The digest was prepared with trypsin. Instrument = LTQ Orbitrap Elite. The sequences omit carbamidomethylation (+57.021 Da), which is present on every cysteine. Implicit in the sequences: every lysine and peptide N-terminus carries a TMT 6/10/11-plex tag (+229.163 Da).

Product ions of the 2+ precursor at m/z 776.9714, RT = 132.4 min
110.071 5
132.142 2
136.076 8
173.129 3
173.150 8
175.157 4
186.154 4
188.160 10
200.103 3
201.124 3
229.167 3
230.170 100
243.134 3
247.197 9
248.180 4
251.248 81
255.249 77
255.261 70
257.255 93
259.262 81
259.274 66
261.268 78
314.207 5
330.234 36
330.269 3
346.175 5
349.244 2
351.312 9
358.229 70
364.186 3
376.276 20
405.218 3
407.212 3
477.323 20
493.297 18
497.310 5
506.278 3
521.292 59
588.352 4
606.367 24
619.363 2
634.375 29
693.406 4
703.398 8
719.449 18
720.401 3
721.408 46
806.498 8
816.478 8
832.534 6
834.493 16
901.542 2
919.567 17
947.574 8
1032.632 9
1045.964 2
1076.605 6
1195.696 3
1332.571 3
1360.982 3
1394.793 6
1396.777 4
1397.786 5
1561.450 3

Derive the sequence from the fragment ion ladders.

The precursor, m/z 776.9714 with charge state 2+, has neutral mass 1551.928 Da.

y-ion ladder, read starting at the C-terminus, from H2O plus a proton (19.018):
y1 376.276: +357.258 = K(+229.16)
y2 477.323: +101.047 = T
y3 606.367: +129.044 = E
y4 719.449: +113.082 = L/I
y5 832.534: +113.085 = L/I
y6 919.567: +87.033 = S
Delta mass, final y ion to intact peptide (MH+): 633.37 = residues left unassigned

From a start of one proton (1.007), the b ions read from the N-terminal end:
b1 358.229: +357.222 = Q with the terminal +229.16
b2 521.292: +163.063 = Y
b3 634.375: +113.083 = L/I
b4 721.408: +87.033 = S
b5 834.493: +113.085 = L/I
b6 947.574: +113.081 = L/I
MH+ minus water minus the last b ion: 587.35 = residues left unassigned

The peptide QYISILETK is the match, with a theoretical mass of 1551.928 Da. These steps cannot tell L from I.

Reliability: near certain, 99%
Peak labels:
ion	m/z
Y immonium	136.076
tag ion	230.170
int ISI	314.207
a1	330.234
int YIS-H2O	346.175
b1	358.229
int YIS	364.186
y1	376.276
y2	477.323
a2	493.297
b2	521.292
y3-H2O	588.352
y3	606.367
b3	634.375
b4-H2O	703.398
y4	719.449
b4	721.408
a5	806.498
b5-H2O	816.478
y5	832.534
b5	834.493
y6	919.567
b6	947.574